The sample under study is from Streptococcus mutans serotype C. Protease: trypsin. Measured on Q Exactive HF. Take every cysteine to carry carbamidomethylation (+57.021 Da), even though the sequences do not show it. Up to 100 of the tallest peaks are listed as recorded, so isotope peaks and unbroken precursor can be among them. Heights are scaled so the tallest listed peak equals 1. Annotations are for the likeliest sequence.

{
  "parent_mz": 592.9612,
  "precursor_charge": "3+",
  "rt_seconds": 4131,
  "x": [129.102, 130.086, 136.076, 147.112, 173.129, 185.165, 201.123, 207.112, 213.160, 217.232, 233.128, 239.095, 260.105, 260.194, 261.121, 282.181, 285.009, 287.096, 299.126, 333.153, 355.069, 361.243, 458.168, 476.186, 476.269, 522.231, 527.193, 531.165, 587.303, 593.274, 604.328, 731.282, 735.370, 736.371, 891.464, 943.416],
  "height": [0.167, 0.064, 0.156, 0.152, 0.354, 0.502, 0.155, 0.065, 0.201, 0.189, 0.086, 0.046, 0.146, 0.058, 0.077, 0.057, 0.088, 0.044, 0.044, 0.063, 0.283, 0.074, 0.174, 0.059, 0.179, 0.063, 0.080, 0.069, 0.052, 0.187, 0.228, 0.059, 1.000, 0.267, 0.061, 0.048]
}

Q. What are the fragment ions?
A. 147.112 (y1 +K) | 260.194 (y2 +I) | 361.243 (y3 +T) | 476.269 (y4 +D) | 604.328 (y5 +Q) | 735.370 (y6 +M) | 891.464 (y8 +GV) | 213.160 (b2 +IV) | 129.102 (y1-H2O) | 130.086 (y1-NH3) | 587.303 (y5-NH3) | 282.181 (b3-H2O) | 185.165 (a2) | 173.129 (SI-CO internal) | 201.123 (SI internal) | 260.105 (MQ internal) | 287.096 (DNG internal) | 736.371 (y6 M+1)

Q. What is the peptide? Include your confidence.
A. IVSIEDDNGVMQDTIK
Certainty: firm

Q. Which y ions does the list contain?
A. y1, y2, y3, y4, y5, y6 and y8.

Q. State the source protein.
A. Nicotinate phosphoribosyltransferase (IGS65_005590, A0AAX1K0Z5), residues 330 to 345.

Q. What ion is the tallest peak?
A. The peak at m/z 735.370 is assigned to y6, which represents the last 6 residues (MQDTIK), charge 1+.

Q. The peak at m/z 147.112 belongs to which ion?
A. Peak m/z 147.112 -> y1: the last residue (K), charge 1+.